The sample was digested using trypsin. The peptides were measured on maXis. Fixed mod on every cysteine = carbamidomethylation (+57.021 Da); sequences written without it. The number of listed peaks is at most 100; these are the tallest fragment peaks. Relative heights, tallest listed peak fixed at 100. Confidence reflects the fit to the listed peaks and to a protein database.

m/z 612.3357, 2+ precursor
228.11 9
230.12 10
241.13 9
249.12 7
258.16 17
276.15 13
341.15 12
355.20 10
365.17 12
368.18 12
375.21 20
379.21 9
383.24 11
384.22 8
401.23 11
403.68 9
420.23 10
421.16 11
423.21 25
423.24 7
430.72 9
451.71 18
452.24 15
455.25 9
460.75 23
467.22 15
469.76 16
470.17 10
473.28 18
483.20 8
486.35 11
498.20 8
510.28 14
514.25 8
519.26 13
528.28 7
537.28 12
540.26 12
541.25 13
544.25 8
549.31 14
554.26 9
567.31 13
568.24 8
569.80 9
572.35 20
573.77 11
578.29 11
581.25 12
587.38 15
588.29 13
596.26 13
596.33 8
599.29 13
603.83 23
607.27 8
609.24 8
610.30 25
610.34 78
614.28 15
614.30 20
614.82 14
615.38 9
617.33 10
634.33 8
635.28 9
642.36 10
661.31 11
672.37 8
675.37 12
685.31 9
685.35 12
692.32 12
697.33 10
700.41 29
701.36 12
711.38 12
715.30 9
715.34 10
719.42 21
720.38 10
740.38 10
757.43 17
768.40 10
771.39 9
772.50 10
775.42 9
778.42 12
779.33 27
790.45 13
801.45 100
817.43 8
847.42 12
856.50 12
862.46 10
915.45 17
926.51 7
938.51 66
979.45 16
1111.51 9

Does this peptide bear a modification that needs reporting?
None.

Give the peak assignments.
- 473.28: y5
- 572.35: y6 +V
- 700.41: y7 +Q
- 801.45: y8 +T
- 401.23: y8²⁺
- 938.51: y9 +H
- 469.76: y9²⁺
- 423.21: b3 +WVH
- 460.75: y9-H2O²⁺
- 510.28: y10-H2O²⁺
- 635.28: b5-NH3
- 452.24: b8-H2O²⁺
- 258.16: a2
- 603.83: precursor-NH3²⁺

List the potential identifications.
WVHTQVAVGAR [very strong]